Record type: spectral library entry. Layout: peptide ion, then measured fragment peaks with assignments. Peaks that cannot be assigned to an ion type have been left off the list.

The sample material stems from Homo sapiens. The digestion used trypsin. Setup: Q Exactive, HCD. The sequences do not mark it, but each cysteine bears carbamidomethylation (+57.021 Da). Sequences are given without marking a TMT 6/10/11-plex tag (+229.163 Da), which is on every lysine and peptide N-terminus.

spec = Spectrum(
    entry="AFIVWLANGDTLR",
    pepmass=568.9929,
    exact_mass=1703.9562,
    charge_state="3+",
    peaks=[(120.081,17,"immonium F"),(157.108,11,"y1-H2O"),(157.134,28,"LA-CO internal"),(158.093,55,"y1-NH3"),(159.092,873,"immonium W"),(172.072,25,"NG internal"),(175.119,245,"y1"),(185.129,18,"LA internal"),(186.088,17,"AN internal"),(187.144,54,"TL-CO internal"),(215.139,32,"TL internal"),(230.170,101,"intact tag"),(243.109,14,"ANG internal"),(271.177,55,"y2-NH3"),(272.176,67,"WL-CO internal"),(273.212,67,"a1"),(274.104,36,"GDT internal"),(286.155,17,"VW internal"),(287.099,22,"NGD internal"),(288.203,41,"y2"),(300.171,18,"WL internal"),(301.208,255,"b1"),(358.137,11,"ANGD internal"),(371.241,15,"y3-H2O"),(372.225,20,"y3-NH3"),(388.147,23,"NGDT internal"),(389.251,310,"y3"),(420.281,114,"a2"),(448.276,789,"b2"),(487.252,17,"y4-NH3"),(504.279,28,"y4"),(533.365,185,"a3"),(544.272,20,"y5-NH3"),(561.301,123,"y5"),(561.360,1000,"b3"),(632.434,92,"a4"),(658.316,88,"y6-NH3"),(660.429,951,"b4"),(675.343,285,"y6"),(728.367,30,"y7-H2O"),(729.353,82,"y7-NH3"),(746.380,466,"y7"),(818.513,68,"a5"),(841.453,14,"y8-H2O"),(842.440,33,"y8-NH3"),(846.508,172,"b5"),(859.464,159,"y8"),(1045.543,53,"y9")]
)
Conf.: 0.99

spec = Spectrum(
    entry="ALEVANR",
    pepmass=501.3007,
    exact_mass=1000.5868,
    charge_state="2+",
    peaks=[(158.092,175,"y1-NH3"),(171.113,15,"VA internal"),(175.119,491,"y1"),(186.087,33,"AN internal"),(215.139,16,"LE-CO internal"),(230.170,604,"intact tag"),(243.134,82,"LE internal"),(272.135,214,"y2-NH3"),(273.212,223,"a1"),(289.161,21,"y2"),(301.208,415,"b1"),(342.202,39,"LEV internal"),(343.172,24,"y3-NH3"),(360.199,37,"y3"),(386.295,92,"a2"),(414.292,267,"b2"),(442.241,37,"y4-NH3"),(459.267,306,"y4"),(492.789,101,"precursor-NH3++"),(515.339,114,"a3"),(543.334,1000,"b3"),(571.285,25,"y5-NH3"),(588.309,84,"y5"),(614.408,84,"a4"),(642.401,561,"b4"),(684.366,23,"y6-NH3"),(701.396,158,"y6"),(713.439,250,"b5"),(827.489,22,"b6")]
)
Conf.: 0.99

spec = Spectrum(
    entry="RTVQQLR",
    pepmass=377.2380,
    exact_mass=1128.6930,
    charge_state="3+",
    peaks=[(158.092,265,"y1-NH3"),(175.119,1000,"y1"),(193.640,50,"b1++"),(230.170,314,"intact tag"),(244.162,44,"b2++"),(271.176,63,"y2-NH3"),(288.203,236,"y2"),(293.697,48,"b3++"),(349.215,37,"b4-NH3++"),(357.726,255,"b4++"),(399.235,151,"y3-NH3"),(413.243,59,"b5-NH3++"),(416.261,369,"y3"),(421.755,402,"b5++"),(470.292,541,"b2-NH3"),(526.313,38,"y4-H2O"),(527.294,505,"y4-NH3"),(544.321,459,"y4"),(569.360,231,"b3-NH3"),(586.385,37,"b3"),(643.389,148,"y5"),(714.447,49,"b4"),(744.438,122,"y6"),(842.501,53,"b5")]
)
Conf.: 0.99

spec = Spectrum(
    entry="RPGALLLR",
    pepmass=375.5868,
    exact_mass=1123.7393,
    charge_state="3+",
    peaks=[(155.081,46,"PG internal"),(157.108,31,"y1-H2O"),(158.092,241,"y1-NH3"),(175.119,1000,"y1"),(193.639,147,"b1++"),(199.180,181,"LL-CO internal"),(226.118,128,"PGA internal"),(227.175,134,"LL internal"),(230.170,527,"intact tag"),(242.150,33,"GAL internal"),(262.163,27,"b3-NH3++"),(271.175,147,"y2-NH3"),(288.203,362,"y2"),(306.194,152,"b4++"),(339.202,96,"PGAL internal"),(355.234,39,"GALL internal"),(362.736,582,"b5++"),(384.260,95,"y3-NH3"),(386.273,53,"b1"),(401.287,666,"y3"),(419.279,535,"b6++"),(452.286,48,"PGALL internal"),(466.297,28,"b2-NH3"),(475.822,39,"b7++"),(514.371,334,"y4"),(523.319,469,"b3-NH3"),(583.387,35,"a4"),(585.407,179,"y5"),(594.356,473,"b4-NH3"),(611.385,37,"b4"),(642.430,213,"y6"),(696.469,133,"a5"),(707.441,119,"b5-NH3"),(724.466,184,"b5"),(739.482,485,"y7"),(809.553,135,"a6"),(837.549,28,"b6")]
)
Conf.: 0.99

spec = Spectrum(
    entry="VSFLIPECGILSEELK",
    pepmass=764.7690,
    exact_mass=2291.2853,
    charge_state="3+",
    peaks=[(120.081,19,"immonium F"),(133.043,15,"immonium C(cam)"),(189.087,13,"SE-CO internal"),(199.108,74,"PE-CO internal"),(201.124,11,"LS internal"),(217.082,33,"SE internal"),(218.060,74,"CG internal"),(227.103,146,"PE internal"),(230.170,269,"intact tag"),(301.244,19,"a1"),(329.239,103,"b1"),(331.144,66,"CGI internal"),(346.125,16,"SEE internal"),(376.276,438,"y1"),(387.134,87,"PEC internal"),(416.271,114,"b2"),(444.155,145,"PECG internal"),(489.360,278,"y2"),(535.345,86,"a3"),(545.330,40,"b3-H2O"),(557.239,33,"PECGI internal"),(563.339,360,"b3"),(600.389,30,"y3-H2O"),(618.403,239,"y3"),(648.431,87,"a4"),(676.423,826,"b4"),(729.433,31,"y4-H2O"),(747.445,144,"y4"),(761.516,84,"a5"),(789.508,1000,"b5"),(816.466,32,"y5-H2O"),(834.477,360,"y5"),(947.562,183,"y6"),(1015.602,35,"b7"),(1117.669,13,"y8"),(1118.668,16,"y8 isotope"),(1175.627,14,"b8"),(1232.660,65,"b9")]
)
Conf.: 0.99